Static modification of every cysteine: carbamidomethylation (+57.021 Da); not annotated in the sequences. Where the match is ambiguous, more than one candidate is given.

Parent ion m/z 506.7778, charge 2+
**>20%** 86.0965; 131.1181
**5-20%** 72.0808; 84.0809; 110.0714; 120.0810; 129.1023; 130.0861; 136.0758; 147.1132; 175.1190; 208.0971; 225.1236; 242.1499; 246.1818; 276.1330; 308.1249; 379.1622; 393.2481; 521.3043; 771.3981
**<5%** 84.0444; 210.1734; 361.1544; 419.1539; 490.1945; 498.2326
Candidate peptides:
1) LQSYGAFVK (prob. 99%)
Modified residues: none
Molecular formula: C48H73N11O13
Bond coverage: 5 of 8
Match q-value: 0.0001
Protein match: S1 RNA-binding domain containing protein (BN1205_009410, B9PVI9)
Location: 42-50
Taxon: Toxoplasma gondii
Precursor neutral mass: 1011.541 Da
Interpreted peaks:
mz,ion
72.0808,imm(V)
84.0444,imm(Q-NH3)
84.0809,imm(K-NH3)
86.0965,imm(L/I)
120.0810,imm(F)
129.1023,y1-H2O
130.0861,y1-NH3
136.0758,imm(Y)
147.1132,y1
225.1236,b2-NH3
242.1499,b2
246.1818,y2
276.1330,internal GAF
308.1249,internal SYG
379.1622,internal QSY
393.2481,y3
521.3043,y5
771.3981,y7

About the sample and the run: The specimen is from Toxoplasma gondii RH. Experimental condition: strain: RH; material: tachyzoites (purified from human foreskin fibroblasts); treatment: biotin 160 µM; time: 18 h; medium: D10 medium on human foreskin fibroblasts; extract: streptavidin pull-down of biotinylated proteins, on-bead trypsin digest. The protein sample was treated with trypsin for digestion. Instrument | Q Exactive.